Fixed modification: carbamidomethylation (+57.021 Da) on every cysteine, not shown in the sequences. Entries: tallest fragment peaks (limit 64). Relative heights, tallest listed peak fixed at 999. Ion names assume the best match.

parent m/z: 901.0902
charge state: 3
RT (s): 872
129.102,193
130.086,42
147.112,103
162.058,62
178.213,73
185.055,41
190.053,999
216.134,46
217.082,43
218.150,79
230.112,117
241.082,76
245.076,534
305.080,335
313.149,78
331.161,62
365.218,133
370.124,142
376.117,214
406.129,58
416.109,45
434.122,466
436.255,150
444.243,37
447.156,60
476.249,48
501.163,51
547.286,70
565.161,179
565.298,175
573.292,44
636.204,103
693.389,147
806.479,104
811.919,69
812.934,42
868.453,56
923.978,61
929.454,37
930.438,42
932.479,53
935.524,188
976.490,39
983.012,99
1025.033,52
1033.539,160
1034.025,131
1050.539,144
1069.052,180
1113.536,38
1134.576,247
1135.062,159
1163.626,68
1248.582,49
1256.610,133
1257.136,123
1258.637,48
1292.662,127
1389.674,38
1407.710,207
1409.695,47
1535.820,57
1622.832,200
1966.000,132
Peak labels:
y1 +K	147.112
y2 +A	218.150
y3 +F	365.218
y4 +A	436.255
y5 +E	565.298
y6 +K	693.389
y7 +L	806.479
y8 +E	935.524
y9 +D	1050.539
y10 +L	1163.626
y11 +E	1292.662
y12 +D	1407.710
y13 +K	1535.820
y14 +S	1622.832
y14++	811.919
y15++ +I	868.453
y16++ +Q	932.479
y17++ +T	983.012
y18++ +T	1033.539
y19++ +A	1069.052
y20++ +M	1134.576
y22++ +DE	1256.610
b1 +[+42.0106]-M[+15.9949]	190.053
b2 +D	305.080
b3 +E	434.122
b4 +M	565.161
b5 +A	636.204
y1-H2O	129.102
y1-NH3	130.086
y5-H2O	547.286
y12-H2O	1389.674
y16-NH3++	923.978
y18-NH3++	1025.033
b2-CH4SO	241.082
b3-CH4SO	370.124
b3-H2O	416.109
b4-CH4SO	501.163
a1	162.058
a3	406.129
internal-SK	216.134
internal-DE-CO	217.082
internal-TQ	230.112
internal-DE	245.076
internal-TTQ-H2O	313.149
internal-TTQ	331.161
internal-DEM	376.117
internal-TTQI	444.243
internal-DEMA	447.156
internal-KEAF	476.249
Putative IDs:
1. [+42.0106]-M[+15.9949]DEMATTQISKDELDELKEAFAK [almost certain, 99%]
Modified residues: acetylation on the N-terminus and oxidation on M1; Calculated mass: 2700.2510 Da; Bonds covered: 22 of 22; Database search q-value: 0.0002

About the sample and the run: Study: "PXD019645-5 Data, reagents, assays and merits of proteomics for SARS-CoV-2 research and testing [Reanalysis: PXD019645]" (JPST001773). enzyme=trypsin. Instrument | Orbitrap Fusion Lumos.